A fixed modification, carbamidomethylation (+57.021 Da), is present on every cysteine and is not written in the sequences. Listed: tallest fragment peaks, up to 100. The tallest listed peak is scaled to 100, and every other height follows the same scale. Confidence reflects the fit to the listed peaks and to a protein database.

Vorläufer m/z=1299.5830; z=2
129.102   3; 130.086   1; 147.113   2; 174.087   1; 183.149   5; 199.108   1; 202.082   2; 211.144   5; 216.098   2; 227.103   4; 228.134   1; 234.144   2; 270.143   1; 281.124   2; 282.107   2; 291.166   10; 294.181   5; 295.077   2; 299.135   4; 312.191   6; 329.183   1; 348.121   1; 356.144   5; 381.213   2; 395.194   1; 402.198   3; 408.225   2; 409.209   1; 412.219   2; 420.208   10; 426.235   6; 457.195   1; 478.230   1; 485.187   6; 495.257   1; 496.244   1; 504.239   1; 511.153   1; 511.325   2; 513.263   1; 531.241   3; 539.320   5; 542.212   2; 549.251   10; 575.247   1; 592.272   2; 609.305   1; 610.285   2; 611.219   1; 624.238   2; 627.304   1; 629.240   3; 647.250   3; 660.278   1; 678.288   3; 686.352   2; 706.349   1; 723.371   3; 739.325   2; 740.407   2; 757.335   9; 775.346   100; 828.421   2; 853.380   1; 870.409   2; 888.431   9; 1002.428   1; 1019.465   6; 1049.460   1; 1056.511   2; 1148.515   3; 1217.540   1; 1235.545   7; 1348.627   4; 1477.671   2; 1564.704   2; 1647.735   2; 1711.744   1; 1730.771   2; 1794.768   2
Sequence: NSPLTNIM[+15.9949]M[+15.9949]SELSEMIPEEEGSK - 0.99
Calculated monoisotopic mass: 2597.1547 Da; Precursor mass error: -1.2 ppm; Share of listed intensity explained: 89%; Residues the ladder does not order: N1-S2, I7-M8
Identified fragments: y1 = 147.113, y2 = 234.144, y3 = 291.166, y4 = 420.208, y5 = 549.251, y6 = 678.288, y7 = 775.346, y8 = 888.431, y9 = 1019.465, y10 = 1148.515, y11 = 1235.545, y12 = 1348.627, y13 = 1477.671, y14 = 1564.704, y15 = 1711.744, b2 = 202.082, b3 = 299.135, b4 = 412.219, b5 = 513.263, b6 = 627.304, y1-H2O = 129.102, y1-NH3 = 130.086, y4-H2O = 402.198, y5-H2O = 531.241, y6-H2O = 660.278, y7-H2O = 757.335, y11-H2O = 1217.540, y15-CH4SO = 1647.735, y16-CH4SO = 1794.768, b3-H2O = 281.124, b3-NH3 = 282.107, b4-NH3 = 395.194, b5-H2O = 495.257, b5-NH3 = 496.244, b6-H2O = 609.305, b6-NH3 = 610.285, b7-NH3 = 723.371, b8-NH3 = 870.409, a2 = 174.087, int(PL-CO) = 183.149, int(PE-CO) = 199.108, int(PL) = 211.144, int(TN) = 216.098, int(PE) = 227.103, int(NI) = 228.134, int(PLT-H2O) = 294.181, int(M[+15.9949]M[+15.9949]) = 295.077, int(PLT) = 312.191, int(LTN) = 329.183, int(SEM) = 348.121, int(PEE) = 356.144, int(PLTN) = 426.235, int(PEEE) = 485.187, int(M[+15.9949]M[+15.9949]SE) = 511.153, int(PLTNI) = 539.320, int(PEEEG) = 542.212, int(PEEEGS) = 629.240, int(PLTNIM[+15.9949]) = 686.352

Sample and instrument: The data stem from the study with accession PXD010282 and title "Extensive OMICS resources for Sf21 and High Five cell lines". Species in the dataset: Spodoptera frugiperda and Trichoplusia ni. Sample details: strain: Sf21; material: cells; extract: tryptic peptides, high pH reversed-phase prefractionated; method: MaxQuant Andromeda peak list, HCD FTMS. Digestion enzyme: trypsin. Note that fragments of known charge are reported as if singly charged.